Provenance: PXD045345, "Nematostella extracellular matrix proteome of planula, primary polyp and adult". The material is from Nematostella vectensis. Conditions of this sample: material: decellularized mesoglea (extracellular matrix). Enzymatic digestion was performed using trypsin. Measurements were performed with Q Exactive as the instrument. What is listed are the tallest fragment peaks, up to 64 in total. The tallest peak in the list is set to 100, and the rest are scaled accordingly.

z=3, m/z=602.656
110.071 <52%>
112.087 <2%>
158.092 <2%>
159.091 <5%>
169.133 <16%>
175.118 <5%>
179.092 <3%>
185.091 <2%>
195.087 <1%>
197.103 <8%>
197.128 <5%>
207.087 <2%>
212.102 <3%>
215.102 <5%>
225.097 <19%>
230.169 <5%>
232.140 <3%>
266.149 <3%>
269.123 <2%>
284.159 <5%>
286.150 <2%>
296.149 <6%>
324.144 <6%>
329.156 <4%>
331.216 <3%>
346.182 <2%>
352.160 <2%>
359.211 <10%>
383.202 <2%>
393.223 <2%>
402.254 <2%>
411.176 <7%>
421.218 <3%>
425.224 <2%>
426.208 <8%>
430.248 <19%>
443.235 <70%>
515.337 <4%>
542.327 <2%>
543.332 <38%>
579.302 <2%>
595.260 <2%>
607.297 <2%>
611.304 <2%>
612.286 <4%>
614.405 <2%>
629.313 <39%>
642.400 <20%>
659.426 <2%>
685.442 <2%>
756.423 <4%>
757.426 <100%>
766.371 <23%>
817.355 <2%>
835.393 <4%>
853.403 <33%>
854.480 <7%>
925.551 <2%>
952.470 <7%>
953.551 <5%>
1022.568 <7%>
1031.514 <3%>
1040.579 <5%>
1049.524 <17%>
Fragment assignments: 175.118 (y1 +R); 232.140 (y2 +G); 346.182 (y3 +N); 443.235 (y4 +P); 629.313 (y5 +W); 766.371 (y6 +H); 853.403 (y7 +S); 952.470 (y8 +V); 1049.524 (y9 +P); 359.211 (b1 +[TMT6plex]-E); 430.248 (b2 +A); 543.332 (b3 +L); 642.400 (b4 +V); 757.426 (b5 +D); 854.480 (b6 +P); 953.551 (b7 +V); 1040.579 (b8 +S); 158.092 (y1-NH3); 329.156 (y3-NH3); 425.224 (y4-H2O); 426.208 (y4-NH3); 612.286 (y5-NH3); 835.393 (y7-H2O); 1031.514 (y9-H2O); 1022.568 (b8-H2O); 331.216 (a1); 402.254 (a2); 515.337 (a3); 614.405 (a4); 925.551 (a7); 169.133 (PV-CO internal); 197.103 (SH-CO internal); 197.128 (PV internal); 207.087 (SH-H2O internal); 212.102 (PN internal); 215.102 (VD internal); 225.097 (SH internal); 266.149 (PVS-H2O internal); 269.123 (PNG internal); 284.159 (PVS internal); 296.149 (HW-CO internal); 324.144 (HW internal); 411.176 (SHW internal); 421.218 (PVSH internal); 607.297 (PVSHW internal); 110.071 (immonium H); 112.087 (immonium R-NH3); 159.091 (immonium W); 230.169 (intact tag)
Top candidate: [TMT6plex]-EALVDPVSHWPNGR
Estimated probability: 0.99
Bond coverage: 13 of 13; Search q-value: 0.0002; Source protein: Metalloendopeptidase (NEMVEDRAFT_v1g172519, A7SNJ4); Species: Nematostella vectensis; Stretches of unproven order: none